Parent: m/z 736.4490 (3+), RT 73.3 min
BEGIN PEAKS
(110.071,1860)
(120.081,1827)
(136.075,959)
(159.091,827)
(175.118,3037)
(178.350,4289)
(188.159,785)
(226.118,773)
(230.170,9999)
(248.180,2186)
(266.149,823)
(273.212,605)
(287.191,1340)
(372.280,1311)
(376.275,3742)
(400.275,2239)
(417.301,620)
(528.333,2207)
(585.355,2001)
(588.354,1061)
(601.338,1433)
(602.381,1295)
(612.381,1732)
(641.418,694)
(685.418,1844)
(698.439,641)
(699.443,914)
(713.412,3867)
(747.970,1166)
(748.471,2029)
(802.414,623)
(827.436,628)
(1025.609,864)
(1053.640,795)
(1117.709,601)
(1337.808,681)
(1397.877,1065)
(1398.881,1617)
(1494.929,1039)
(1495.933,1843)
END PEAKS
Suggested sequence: (tmt)-GLQGQPPALFK(tmt)PQLVR
How sure: 99%
Mods: a TMT 6/10/11-plex tag on the N-terminus and a TMT 6/10/11-plex tag on K11
Calculated mass: 2206.3356 Da
Precursor mass error: -4.7 ppm
Explained intensity: 64%
Backbone bonds with an ion: 8 of 15
Source protein: AP-5 complex subunit beta-1 (AP5B1, Q2VPB7)
Observed mass: 2206.325 Da
Residues the ladder does not order: P7-K11, P12-V15
What each peak is:
BEGIN PEAKS
(110.071,1860) n/a
(120.081,1827) immonium F
(136.075,959) n/a
(159.091,827) n/a
(175.118,3037) y1
(178.350,4289) n/a
(188.159,785) n/a
(226.118,773) n/a
(230.170,9999) tag ion
(248.180,2186) n/a
(266.149,823) PPA internal
(273.212,605) n/a
(287.191,1340) b1
(372.280,1311) a2
(376.275,3742) n/a
(400.275,2239) b2
(417.301,620) n/a
(528.333,2207) b3
(585.355,2001) b4
(588.354,1061) n/a
(601.338,1433) n/a
(602.381,1295) FK(tmt)P internal
(612.381,1732) y5
(641.418,694) n/a
(685.418,1844) a5
(698.439,641) n/a
(699.443,914) y10²⁺
(713.412,3867) b5
(747.970,1166) y11²⁺
(748.471,2029) y11²⁺ M+1
(802.414,623) n/a
(827.436,628) n/a
(1025.609,864) n/a
(1053.640,795) n/a
(1117.709,601) n/a
(1337.808,681) n/a
(1397.877,1065) y10
(1398.881,1617) y10 M+1
(1494.929,1039) y11
(1495.933,1843) y11 M+1
END PEAKS

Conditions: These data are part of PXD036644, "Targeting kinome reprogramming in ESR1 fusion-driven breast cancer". Species listed for the study: Homo sapiens and Mus musculus. Experimental condition: material: patient-derived xenograft tumor; clinical group: ER-positive breast cancer; fraction: 05. Peptides were produced with trypsin as the protease. Data were collected with HCD fragmentation on LTQ Orbitrap.